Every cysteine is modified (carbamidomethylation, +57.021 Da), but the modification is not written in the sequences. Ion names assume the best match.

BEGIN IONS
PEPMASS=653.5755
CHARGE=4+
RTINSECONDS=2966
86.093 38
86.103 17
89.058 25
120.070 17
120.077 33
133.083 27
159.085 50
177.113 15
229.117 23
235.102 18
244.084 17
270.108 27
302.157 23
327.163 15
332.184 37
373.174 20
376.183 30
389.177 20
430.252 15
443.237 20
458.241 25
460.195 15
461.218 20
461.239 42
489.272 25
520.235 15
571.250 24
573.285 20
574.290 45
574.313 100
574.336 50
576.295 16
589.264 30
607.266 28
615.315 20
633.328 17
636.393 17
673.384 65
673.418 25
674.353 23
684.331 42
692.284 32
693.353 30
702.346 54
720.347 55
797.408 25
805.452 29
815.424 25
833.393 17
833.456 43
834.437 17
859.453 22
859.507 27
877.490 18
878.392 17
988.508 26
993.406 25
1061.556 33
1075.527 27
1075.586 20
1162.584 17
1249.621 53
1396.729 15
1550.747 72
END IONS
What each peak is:
- y(4), 461.239
- y(5), 574.313
- y(6), 673.384
- y(7), 859.453
- y(8), 988.508
- y(9), 1075.527
- y(10), 1162.584
- y(11), 1249.621
- y(14), 1550.747
- y(15) 2+, 833.393
- b(6), 573.285
- b(7), 720.347
- b(8), 833.456
- b(10), 1061.556
- b(4)-H2O, 327.163
- b(7)-H2O, 702.346
- b(8)-H2O, 815.424
- internal DPG, 270.108
- internal SGID, 373.174
- internal IDFI, 489.272
Leading candidate: LSSGIDFIIDPGFSSSEWVLENAK
Estimated confidence: 0.99
Modifications: none
Formula: C119H179N27O39
Bonds covered: 13 of 23
Neutral mass: 2610.273 Da
Order not fixed by the main ion series: L1-D6, P11-F13, E21-K24

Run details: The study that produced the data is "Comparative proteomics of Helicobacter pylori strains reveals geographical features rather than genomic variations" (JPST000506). Sample conditions: organism: Helicobacter pylori. Digestion: trypsin.